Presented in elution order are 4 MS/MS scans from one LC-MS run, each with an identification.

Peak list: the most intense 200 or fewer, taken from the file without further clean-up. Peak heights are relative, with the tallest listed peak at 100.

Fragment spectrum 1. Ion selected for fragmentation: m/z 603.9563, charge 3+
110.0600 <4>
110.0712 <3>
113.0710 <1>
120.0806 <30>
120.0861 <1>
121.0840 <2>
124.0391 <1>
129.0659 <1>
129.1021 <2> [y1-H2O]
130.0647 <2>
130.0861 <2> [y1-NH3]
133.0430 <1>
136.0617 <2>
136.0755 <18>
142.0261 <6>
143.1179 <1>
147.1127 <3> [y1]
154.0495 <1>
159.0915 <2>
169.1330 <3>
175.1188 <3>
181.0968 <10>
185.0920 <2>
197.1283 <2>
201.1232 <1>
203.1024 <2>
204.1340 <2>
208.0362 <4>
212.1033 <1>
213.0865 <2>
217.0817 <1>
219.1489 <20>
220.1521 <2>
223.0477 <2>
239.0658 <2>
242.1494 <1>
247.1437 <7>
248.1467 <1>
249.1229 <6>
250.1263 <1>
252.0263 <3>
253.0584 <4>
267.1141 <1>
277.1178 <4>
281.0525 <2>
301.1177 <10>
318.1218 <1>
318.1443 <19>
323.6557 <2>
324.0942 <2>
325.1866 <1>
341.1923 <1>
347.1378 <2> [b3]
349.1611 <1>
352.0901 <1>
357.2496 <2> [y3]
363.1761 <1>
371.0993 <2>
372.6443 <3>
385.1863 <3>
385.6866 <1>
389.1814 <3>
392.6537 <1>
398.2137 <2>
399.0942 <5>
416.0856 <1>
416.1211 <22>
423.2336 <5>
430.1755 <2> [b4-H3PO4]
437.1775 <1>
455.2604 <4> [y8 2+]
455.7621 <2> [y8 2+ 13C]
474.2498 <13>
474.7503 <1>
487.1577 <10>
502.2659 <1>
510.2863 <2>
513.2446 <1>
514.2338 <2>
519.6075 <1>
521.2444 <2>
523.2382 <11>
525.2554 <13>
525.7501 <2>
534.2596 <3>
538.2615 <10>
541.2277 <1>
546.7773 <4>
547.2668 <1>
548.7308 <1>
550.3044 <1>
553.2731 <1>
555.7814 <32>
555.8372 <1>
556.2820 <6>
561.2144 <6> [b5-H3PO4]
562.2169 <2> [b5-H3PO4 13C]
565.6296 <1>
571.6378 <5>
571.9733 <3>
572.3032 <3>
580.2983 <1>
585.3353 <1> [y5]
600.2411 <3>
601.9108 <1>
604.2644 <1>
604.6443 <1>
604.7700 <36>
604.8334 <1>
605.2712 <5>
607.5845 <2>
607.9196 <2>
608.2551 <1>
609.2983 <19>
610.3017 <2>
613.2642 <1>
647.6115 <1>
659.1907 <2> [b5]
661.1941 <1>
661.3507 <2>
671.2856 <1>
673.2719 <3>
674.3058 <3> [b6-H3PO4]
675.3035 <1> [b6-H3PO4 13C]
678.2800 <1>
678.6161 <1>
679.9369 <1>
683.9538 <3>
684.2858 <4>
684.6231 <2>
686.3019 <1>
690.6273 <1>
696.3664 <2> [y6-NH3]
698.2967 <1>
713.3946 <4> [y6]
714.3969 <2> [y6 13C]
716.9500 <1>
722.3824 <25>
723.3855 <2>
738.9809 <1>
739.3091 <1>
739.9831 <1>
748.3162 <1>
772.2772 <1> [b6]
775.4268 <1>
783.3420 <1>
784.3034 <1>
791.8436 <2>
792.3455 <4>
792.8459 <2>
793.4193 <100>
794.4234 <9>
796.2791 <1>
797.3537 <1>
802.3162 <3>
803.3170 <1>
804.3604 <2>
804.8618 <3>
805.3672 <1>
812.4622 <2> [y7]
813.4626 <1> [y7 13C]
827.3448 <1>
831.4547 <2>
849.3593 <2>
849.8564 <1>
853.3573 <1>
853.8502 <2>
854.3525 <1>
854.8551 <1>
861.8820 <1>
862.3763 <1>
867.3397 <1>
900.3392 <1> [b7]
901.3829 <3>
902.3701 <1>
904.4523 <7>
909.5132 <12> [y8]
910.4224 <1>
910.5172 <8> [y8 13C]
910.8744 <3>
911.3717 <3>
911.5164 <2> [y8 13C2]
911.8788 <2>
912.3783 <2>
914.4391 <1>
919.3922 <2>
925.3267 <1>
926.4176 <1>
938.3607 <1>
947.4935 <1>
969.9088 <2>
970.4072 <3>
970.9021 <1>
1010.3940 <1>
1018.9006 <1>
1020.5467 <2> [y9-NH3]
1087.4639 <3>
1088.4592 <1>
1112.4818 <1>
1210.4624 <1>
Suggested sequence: M[+15.9949]AQT[+79.9663]MIQPVQNNPLK via the M+1 peak
Estimated confidence: fairly confident

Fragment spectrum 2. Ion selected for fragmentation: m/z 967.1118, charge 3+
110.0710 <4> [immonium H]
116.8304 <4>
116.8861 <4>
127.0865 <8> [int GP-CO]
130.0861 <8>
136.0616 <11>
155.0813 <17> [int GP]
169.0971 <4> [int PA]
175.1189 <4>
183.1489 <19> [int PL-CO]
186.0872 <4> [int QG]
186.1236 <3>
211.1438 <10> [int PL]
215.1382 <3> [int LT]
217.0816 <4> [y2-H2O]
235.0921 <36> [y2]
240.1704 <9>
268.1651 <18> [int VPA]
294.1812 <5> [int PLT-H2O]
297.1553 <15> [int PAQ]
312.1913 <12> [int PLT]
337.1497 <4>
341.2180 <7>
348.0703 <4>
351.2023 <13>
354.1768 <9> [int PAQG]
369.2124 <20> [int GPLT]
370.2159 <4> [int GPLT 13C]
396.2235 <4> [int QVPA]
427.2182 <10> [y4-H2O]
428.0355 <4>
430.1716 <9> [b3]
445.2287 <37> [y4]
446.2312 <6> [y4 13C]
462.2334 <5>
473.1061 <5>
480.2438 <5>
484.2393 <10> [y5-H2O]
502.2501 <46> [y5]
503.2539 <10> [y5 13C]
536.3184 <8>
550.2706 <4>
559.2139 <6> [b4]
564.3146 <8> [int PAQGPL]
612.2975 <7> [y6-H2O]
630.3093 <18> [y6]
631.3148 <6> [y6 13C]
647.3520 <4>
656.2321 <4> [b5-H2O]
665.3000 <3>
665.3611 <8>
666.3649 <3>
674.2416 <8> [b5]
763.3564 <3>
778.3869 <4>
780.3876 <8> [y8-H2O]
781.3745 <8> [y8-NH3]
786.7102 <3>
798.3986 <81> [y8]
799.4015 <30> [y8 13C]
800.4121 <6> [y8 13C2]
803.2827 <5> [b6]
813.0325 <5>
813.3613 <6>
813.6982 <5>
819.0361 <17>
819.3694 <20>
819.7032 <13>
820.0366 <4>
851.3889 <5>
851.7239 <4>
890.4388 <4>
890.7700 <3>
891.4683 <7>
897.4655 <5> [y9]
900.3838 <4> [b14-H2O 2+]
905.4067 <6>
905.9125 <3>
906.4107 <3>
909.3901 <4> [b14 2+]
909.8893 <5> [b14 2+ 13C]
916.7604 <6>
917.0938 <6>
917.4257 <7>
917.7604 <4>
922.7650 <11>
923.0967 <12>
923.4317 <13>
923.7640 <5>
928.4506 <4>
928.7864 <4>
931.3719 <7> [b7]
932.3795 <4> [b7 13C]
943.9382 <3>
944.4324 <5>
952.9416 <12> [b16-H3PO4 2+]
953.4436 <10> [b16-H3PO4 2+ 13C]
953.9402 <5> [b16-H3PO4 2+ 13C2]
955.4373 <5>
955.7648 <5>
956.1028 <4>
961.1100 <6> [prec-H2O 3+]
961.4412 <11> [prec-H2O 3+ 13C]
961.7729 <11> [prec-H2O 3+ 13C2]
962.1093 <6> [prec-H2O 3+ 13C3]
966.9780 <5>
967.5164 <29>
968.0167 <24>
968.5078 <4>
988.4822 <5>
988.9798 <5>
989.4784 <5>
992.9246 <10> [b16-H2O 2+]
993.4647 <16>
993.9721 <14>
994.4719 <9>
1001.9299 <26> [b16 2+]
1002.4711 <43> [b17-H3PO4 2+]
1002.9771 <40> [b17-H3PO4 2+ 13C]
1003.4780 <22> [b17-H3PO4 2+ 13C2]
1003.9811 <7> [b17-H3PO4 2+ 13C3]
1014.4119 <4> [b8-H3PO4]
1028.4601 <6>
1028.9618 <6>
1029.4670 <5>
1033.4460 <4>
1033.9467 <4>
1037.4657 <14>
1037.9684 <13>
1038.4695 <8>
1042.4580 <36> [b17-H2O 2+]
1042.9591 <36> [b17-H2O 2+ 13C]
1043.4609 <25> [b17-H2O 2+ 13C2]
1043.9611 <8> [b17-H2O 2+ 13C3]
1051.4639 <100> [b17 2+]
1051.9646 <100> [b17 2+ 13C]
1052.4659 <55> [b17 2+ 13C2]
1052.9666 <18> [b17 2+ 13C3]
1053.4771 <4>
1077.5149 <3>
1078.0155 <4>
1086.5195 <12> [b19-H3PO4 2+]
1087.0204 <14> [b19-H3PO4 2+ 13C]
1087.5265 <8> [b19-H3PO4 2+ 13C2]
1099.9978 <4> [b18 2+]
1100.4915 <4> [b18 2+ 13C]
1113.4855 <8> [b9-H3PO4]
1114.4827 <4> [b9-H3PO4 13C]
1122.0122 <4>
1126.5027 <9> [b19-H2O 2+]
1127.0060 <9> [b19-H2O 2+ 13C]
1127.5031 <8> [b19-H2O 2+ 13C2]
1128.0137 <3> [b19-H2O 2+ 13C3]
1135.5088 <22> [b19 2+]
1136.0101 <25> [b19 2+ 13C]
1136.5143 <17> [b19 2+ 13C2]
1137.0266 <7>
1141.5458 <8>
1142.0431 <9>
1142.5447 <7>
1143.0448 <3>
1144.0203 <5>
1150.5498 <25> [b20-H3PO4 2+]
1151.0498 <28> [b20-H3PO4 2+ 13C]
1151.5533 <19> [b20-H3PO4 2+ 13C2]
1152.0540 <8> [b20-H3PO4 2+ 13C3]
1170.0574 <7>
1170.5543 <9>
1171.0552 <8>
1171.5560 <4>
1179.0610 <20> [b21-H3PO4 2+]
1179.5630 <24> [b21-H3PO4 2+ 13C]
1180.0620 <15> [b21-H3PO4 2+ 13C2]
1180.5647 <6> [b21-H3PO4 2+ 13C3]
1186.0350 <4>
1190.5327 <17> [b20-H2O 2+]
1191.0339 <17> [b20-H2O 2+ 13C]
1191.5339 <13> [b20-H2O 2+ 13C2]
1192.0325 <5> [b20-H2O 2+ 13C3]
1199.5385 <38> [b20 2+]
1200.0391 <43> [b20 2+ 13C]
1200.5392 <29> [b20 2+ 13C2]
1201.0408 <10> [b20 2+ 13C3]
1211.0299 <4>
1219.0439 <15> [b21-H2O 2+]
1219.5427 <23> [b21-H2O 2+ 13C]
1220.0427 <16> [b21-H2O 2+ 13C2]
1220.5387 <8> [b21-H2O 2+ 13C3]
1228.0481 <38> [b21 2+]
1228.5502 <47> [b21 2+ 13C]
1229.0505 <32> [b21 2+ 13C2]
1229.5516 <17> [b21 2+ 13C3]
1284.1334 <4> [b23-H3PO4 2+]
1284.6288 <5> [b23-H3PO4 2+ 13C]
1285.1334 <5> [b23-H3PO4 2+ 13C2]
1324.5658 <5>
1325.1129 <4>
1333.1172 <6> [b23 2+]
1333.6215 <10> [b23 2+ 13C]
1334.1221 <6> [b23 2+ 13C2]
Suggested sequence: EYHEDEKT[+79.9663]VLLDHQGQVPAQGPLTD
Estimated confidence: confident

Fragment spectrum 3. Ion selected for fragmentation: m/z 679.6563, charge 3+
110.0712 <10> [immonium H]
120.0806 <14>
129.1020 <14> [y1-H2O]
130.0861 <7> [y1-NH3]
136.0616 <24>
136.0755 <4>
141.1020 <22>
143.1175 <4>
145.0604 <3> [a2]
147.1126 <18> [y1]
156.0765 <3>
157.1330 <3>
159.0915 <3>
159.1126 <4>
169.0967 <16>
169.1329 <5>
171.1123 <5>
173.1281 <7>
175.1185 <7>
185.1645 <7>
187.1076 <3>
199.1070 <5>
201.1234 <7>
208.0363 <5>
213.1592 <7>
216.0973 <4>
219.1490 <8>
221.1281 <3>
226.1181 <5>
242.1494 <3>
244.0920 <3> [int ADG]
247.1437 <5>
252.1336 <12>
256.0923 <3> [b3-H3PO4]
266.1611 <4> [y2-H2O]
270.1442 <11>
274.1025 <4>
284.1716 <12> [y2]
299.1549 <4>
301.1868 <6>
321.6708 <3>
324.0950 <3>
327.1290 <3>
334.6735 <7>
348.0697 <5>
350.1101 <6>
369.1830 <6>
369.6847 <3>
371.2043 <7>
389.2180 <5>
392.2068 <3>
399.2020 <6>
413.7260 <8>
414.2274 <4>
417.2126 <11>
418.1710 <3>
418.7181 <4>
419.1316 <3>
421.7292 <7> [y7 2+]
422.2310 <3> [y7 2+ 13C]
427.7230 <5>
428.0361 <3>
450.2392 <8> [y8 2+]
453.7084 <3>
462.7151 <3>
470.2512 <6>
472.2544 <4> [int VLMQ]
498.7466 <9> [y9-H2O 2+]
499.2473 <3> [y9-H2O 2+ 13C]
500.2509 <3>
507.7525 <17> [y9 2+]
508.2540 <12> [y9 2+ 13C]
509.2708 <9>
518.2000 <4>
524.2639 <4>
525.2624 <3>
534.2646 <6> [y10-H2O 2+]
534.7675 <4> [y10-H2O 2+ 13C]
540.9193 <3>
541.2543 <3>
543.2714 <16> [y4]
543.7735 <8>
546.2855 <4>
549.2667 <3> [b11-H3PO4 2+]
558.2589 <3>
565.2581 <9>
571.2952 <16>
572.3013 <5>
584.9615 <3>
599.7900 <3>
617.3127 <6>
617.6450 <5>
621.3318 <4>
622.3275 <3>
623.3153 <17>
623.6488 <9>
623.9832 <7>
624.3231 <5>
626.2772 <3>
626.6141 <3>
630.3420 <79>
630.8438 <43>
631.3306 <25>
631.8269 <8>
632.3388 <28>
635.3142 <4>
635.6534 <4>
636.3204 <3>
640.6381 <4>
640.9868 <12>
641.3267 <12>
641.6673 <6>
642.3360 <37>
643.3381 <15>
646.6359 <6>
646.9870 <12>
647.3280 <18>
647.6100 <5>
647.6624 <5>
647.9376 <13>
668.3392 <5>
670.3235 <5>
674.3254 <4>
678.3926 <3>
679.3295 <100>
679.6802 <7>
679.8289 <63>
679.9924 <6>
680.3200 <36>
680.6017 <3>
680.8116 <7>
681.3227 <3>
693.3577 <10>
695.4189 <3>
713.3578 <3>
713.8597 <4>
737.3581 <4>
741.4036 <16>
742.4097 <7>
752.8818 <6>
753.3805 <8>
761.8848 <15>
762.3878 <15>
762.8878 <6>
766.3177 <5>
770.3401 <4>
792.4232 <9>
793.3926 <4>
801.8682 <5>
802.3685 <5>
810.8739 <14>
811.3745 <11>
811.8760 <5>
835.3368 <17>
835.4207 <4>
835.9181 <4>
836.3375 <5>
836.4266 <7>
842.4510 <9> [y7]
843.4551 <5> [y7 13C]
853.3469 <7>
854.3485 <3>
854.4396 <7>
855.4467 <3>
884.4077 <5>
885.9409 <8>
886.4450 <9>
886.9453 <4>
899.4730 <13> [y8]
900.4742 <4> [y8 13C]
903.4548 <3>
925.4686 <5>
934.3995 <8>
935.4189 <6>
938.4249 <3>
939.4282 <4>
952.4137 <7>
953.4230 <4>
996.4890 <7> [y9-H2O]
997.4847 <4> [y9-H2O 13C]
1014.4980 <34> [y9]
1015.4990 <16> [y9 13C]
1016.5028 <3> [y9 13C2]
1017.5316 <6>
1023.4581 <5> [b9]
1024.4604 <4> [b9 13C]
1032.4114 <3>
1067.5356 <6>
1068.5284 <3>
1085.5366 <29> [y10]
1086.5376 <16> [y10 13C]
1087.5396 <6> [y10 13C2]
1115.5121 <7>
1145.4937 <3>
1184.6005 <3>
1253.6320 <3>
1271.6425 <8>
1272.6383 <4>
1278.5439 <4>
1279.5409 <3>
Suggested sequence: DGT[+79.9663]MRVVLADGSVLMQHK
Estimated confidence: fairly confident

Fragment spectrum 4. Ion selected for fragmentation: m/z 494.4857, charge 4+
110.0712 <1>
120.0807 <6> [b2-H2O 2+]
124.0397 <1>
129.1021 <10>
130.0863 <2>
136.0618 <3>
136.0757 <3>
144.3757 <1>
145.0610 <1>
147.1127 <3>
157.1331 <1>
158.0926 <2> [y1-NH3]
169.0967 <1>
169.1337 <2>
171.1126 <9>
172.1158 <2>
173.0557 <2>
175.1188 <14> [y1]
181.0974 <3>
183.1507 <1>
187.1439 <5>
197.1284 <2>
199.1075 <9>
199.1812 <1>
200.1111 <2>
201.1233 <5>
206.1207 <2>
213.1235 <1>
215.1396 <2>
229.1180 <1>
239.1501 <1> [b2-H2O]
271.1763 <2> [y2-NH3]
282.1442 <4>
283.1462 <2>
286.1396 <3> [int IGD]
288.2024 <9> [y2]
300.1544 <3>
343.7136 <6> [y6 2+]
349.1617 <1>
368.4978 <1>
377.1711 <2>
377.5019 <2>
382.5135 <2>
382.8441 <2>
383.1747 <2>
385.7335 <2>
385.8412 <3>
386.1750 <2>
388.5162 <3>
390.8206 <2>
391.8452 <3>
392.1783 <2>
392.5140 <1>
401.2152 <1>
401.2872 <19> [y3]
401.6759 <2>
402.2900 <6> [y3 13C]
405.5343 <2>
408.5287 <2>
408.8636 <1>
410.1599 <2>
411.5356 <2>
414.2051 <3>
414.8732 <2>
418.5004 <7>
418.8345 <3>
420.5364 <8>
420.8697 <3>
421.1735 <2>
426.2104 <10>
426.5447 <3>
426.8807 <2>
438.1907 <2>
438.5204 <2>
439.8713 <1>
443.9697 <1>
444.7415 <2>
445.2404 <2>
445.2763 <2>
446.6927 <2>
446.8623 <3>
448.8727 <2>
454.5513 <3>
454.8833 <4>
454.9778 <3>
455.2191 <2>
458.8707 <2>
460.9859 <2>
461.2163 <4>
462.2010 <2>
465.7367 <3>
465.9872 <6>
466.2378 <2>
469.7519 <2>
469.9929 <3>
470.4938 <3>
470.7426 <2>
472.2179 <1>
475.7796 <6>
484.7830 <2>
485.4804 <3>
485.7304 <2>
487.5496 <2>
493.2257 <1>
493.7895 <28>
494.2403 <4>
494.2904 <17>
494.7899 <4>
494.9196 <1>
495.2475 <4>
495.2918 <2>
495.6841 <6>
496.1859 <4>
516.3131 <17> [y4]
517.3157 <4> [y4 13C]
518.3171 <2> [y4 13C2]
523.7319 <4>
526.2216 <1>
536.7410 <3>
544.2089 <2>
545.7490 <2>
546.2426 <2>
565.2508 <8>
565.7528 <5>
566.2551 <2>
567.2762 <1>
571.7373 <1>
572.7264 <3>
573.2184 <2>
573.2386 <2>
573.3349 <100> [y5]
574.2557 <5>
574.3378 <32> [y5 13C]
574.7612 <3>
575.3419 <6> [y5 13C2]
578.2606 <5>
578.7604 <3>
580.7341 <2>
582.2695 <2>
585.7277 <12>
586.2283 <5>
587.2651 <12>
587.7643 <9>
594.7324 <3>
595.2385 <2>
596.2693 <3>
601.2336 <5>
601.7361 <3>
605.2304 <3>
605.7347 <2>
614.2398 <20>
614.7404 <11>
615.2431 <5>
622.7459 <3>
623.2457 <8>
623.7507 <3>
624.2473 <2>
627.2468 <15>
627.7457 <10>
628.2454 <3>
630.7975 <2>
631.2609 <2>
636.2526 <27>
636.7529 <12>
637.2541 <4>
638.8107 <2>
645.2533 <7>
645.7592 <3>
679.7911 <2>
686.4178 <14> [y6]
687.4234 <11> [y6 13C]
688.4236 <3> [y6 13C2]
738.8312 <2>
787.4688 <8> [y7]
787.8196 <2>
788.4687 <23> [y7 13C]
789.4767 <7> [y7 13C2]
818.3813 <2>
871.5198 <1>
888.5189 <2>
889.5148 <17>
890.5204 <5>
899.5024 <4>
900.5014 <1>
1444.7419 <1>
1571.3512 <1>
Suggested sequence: KQEVES[+79.9663]AGPT[+79.9663]TIGDLIR via the M+1 peak
Estimated confidence: fairly confident

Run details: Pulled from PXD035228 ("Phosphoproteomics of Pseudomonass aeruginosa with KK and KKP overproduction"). Organism of origin: Pseudomonas aeruginosa PAO1. LB cultures with L-arabinose induction; urea lysis, trypsin digestion, reduction/alkylation, phosphopeptide enrichment; nano-LC (EASY-nLC 1000, 15 cm C18) with data-dependent MS/MS on Q Exactive Plus/HF; MaxQuant search. Experimental condition: strain: PAO1; genotype: overexpression of pfkA-pfkB-pfpC (KKP) from pHERD20T; treatment: L-arabinose induction; medium: LB with ampicillin. Protein cleavage by trypsin. Mass spectrometer Q Exactive HF, fragmentation HCD.